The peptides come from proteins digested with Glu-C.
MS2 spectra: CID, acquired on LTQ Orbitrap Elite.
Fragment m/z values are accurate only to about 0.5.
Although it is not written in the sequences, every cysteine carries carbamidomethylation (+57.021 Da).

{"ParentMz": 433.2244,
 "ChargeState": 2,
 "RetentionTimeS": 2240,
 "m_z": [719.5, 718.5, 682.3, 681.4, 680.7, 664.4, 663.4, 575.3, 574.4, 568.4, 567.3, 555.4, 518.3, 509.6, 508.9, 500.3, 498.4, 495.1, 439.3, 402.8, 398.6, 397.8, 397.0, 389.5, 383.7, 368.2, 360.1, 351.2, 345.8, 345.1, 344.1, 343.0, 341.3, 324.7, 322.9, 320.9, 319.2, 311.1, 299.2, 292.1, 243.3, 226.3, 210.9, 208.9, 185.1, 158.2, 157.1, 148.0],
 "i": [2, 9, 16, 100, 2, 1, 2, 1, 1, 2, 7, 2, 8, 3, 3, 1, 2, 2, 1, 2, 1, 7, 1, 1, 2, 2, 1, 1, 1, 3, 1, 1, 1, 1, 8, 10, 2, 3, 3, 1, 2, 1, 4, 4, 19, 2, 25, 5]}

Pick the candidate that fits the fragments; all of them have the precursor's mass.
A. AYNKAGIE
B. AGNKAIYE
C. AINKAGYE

C, that is, AINKAGYE.

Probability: 0.99
Assignments: y1 (148.0); a2 (157.1); b2 (185.1); b3 (299.2); y2 (311.1); y3 (368.2); y7++ (397.8); b6 (555.4); y5 (567.3); y5 isotope (568.4); y6-H2O (663.4); y6 (681.4); y6 isotope (682.3); b7 (718.5); b7 isotope (719.5)